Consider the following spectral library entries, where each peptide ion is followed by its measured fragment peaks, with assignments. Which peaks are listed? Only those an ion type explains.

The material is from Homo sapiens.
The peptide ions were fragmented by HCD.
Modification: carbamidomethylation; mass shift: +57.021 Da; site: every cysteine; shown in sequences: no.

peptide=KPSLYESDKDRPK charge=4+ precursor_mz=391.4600
129.103 29 y1-H2O+
136.076 100 Y immonium
157.098 3 b3++
167.082 4 int. PS-H2O
185.092 5 int. PS
209.129 8 b2-NH3+
226.155 28 b2+
244.166 9 y2+
265.119 8 int. YE-CO
280.166 7 int. PSL-H2O
282.487 4 y7+++
293.115 6 int. YE
296.158 5 b3-NH3+
298.176 10 int. PSL
313.188 13 b3+
313.685 9 y5-NH3++
322.198 17 y5++
379.712 9 y6++
379.857 4 y9+++
387.201 5 parent-NH3++++
398.277 4 a4+
400.269 16 y3+
408.261 6 b4-H2O+
409.245 12 b4-NH3+
414.222 7 y7-H2O++
423.228 47 y7++
426.271 47 b4+
461.237 4 int. PSLY
478.744 53 y8-H2O++
478.913 14 y12+++
487.749 32 y8++
515.295 28 y4+
560.273 4 y9-H2O++
569.281 26 y9++
572.312 4 b5-NH3+
589.335 14 b5+
625.825 5 y10++
643.390 15 y5+
660.333 4 b11++
669.340 11 y11++
758.415 7 y6+
845.450 10 y7+
Match confidence: 99%

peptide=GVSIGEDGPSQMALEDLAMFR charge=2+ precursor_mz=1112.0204
155.081 18 int. GP
157.097 15 b2+
173.128 36 int. SI-CO
175.118 81 y1+
183.113 18 int. SI-H2O
185.092 14 int. PS
201.123 28 int. SI
226.118 25 b3-H2O+
243.134 16 int. LE
244.130 27 b3+
322.185 28 y2+
524.265 41 y4+
637.343 100 y5+
752.373 40 y6+
881.416 82 y7+
994.502 68 y8+
1048.523 25 y9-NH3+
1065.546 80 y9+
1196.584 81 y10+
1307.594 34 y11-NH3+
1508.717 68 y13+
1565.747 67 y14+
Match confidence: 99%

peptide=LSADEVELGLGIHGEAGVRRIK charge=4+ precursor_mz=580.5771
102.055 12 E immonium
110.072 25 H immonium
129.103 26 y1-H2O+
130.087 16 y1-NH3+
131.082 10 int. SA-CO
141.066 5 int. SA-H2O
147.113 23 y1+
159.077 12 int. SA
173.129 34 a2+
183.113 20 b2-H2O+
187.071 13 int. AD
201.124 37 b2+
228.134 5 int. GLG
229.118 13 int. EV
244.166 6 a3+
245.077 18 int. DE
254.150 8 b3-H2O+
274.103 12 int. SAD
316.115 18 int. ADE
344.146 6 int. DEV
387.190 5 b4+
403.146 8 int. SADE
488.294 12 y14+++
493.299 6 y9++
525.987 10 y15+++
561.832 15 y10++
618.371 5 y11++
646.882 48 y12++
703.426 18 y13++
723.418 7 y14-NH3++
731.935 100 y14++
788.479 56 y15++
843.987 7 y16-H2O++
844.485 8 y16-NH3++
852.997 67 y16++
902.536 22 y17++
Match confidence: 99%